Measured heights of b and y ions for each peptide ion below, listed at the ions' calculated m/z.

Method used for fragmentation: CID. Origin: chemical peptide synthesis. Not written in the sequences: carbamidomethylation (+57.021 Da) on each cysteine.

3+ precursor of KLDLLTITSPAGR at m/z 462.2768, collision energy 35
200.619; 11% = y4 2+
244.135; 10% = y5 2+
294.659; 10% = y6 2+
303.178; 5% = y3
342.718; 4% = b6 2+
351.201; 8% = y7 2+
399.260; 8% = b7 2+
400.230; 72% = y4
401.725; 20% = y8 2+
449.784; 100% = b8 2+
470.297; 5% = b4
487.262; 35% = y5
493.300; 10% = b9 2+
577.345; 2% = b11 2+
583.381; 7% = b5
588.310; 35% = y6
684.429; 13% = b6
701.394; 2% = y7
797.513; 15% = b7
898.561; 4% = b8
985.593; 2% = b9

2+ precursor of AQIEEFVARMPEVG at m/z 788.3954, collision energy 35
401.203; 31% = y4
442.230; 2% = b4
522.777; 3% = b9 2+
532.244; 36% = y5
571.272; 3% = b5
588.298; 2% = b10 2+
632.306; 2% = y11 2+
636.824; 7% = b11 2+
688.345; 33% = y6
701.345; 42% = b12 2+
718.341; 6% = b6
750.879; 100% = b13 2+
752.877; 7% = y13 2+
759.382; 51% = y7
817.409; 10% = b7
858.450; 8% = y8
888.446; 18% = b8
1005.519; 5% = y9
1044.547; 57% = b9
1134.561; 5% = y10
1175.588; 85% = b10
1263.604; 4% = y11
1376.688; 3% = y12
1401.683; 3% = b12

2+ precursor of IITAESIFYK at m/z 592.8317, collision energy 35
227.175; 19% = b2
310.176; 4% = y2
328.223; 4% = b3
399.260; 2% = b4
457.245; 6% = y3
479.748; 8% = y8 2+
528.303; 4% = b5
536.290; 1% = y9 2+
570.329; 6% = y4
615.335; 2% = b6
657.361; 8% = y5
728.419; 1% = b7
786.403; 12% = y6
857.440; 12% = y7
875.487; 1% = b8
958.488; 100% = y8
1038.551; 3% = b9
1071.572; 2% = y9

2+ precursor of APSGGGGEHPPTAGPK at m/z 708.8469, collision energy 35
244.166; 2% = y2
301.187; 6% = y3
372.224; 3% = y4
427.194; 2% = b6
495.754; 1% = y10 2+
524.265; 10% = y11 2+
552.775; 5% = y12 2+
570.325; 8% = y6
581.286; 30% = y13 2+
613.258; 13% = b8
624.802; 46% = y14 2+
635.794; 4% = b15 2+
667.377; 100% = y7
673.328; 45% = y15 2+
750.317; 60% = b9
804.436; 18% = y8
847.369; 4% = b10
933.479; 2% = y9
990.500; 5% = y10
1047.522; 5% = y11
1104.543; 4% = y12
1116.507; 8% = b13
1161.565; 5% = y13
1173.528; 7% = b14
1248.597; 8% = y14

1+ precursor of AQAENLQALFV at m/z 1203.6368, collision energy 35
514.226; 2% = b5
577.334; 4% = y5
627.310; 10% = b6
690.419; 2% = y6
755.368; 10% = b7
804.461; 2% = y7
826.405; 15% = b8
939.489; 76% = b9
1004.541; 1% = y9
1086.558; 100% = b10